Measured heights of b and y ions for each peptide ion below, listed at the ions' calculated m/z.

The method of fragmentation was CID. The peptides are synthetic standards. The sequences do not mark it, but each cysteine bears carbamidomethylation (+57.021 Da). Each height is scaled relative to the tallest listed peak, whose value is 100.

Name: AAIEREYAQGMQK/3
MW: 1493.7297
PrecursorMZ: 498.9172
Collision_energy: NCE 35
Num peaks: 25
256.166 2 b3
296.150 2 y5++
331.668 2 y6++
335.680 1 b6++
385.208 2 b4
406.212 2 y3
413.200 3 y7++
417.211 6 b7++
452.730 11 b8++
463.233 11 y4
477.721 3 y8++
516.759 6 b9++
541.309 5 b5
545.270 3 b10++
555.772 5 y9++
591.292 9 y5
620.293 31 y10++
662.329 8 y6
670.352 2 b6
674.819 4 b12++
676.835 100 y11++
712.354 8 y12++
825.392 2 y7
833.415 2 b7
904.452 2 b8

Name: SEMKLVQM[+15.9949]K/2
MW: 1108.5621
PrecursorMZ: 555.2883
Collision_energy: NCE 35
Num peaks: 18
217.082 12 b2
294.148 7 y2
348.122 4 b3
381.731 4 y6++
408.718 2 b7++
422.207 8 y3
447.251 100 y7++
476.217 7 b4
482.236 2 b8++
511.772 3 y8++
521.275 24 y4
589.301 12 b5
634.359 35 y5
688.370 16 b6
762.454 16 y6
816.428 7 b7
893.495 12 y7
963.464 4 b8

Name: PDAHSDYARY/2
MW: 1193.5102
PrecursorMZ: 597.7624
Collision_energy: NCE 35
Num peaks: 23
182.081 4 y1
213.087 6 b2
284.124 7 b3
338.182 4 y2
387.674 2 y6++
393.656 12 b7++
409.219 6 y3
421.183 19 b4
456.204 27 y7++
491.723 100 y8++
507.225 46 b9++
508.215 27 b5
549.236 18 y9++
572.283 30 y4
623.242 16 b6
687.310 21 y5
774.342 73 y6
786.305 3 b7
857.342 2 b8
911.401 19 y7
982.438 13 y8
1013.444 3 b9
1097.465 2 y9

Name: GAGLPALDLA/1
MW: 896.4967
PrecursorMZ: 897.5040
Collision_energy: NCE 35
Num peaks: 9
396.224 2 b5
467.261 7 b6
580.345 24 b7
599.340 100 y6
695.372 30 b8
712.424 5 y7
769.445 8 y8
808.456 87 b9
840.483 2 y9